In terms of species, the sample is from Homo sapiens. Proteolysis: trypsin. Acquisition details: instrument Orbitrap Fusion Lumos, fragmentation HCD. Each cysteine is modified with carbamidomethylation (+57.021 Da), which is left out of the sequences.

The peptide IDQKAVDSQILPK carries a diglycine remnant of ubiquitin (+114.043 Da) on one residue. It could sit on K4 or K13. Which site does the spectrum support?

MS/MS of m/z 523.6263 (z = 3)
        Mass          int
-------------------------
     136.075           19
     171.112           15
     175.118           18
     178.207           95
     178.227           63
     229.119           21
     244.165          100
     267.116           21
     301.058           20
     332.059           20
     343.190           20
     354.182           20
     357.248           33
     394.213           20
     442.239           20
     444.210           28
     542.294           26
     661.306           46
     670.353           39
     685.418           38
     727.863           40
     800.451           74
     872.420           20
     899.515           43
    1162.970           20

Putting the modification on K4 matches y2 at 244.165, y7 at 800.451 and y8 at 899.515; putting it on K13 does not. The modification is located at K4, i.e. IDQK[GG]AVDSQILPK.

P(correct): 0.99
Assigned peaks:
mz,ion
244.165,y2
800.451,y7
899.515,y8
670.353,b5
685.418,y6
357.248,y3
444.210,internal DSQI
229.119,b2
442.239,internal QK[GG]A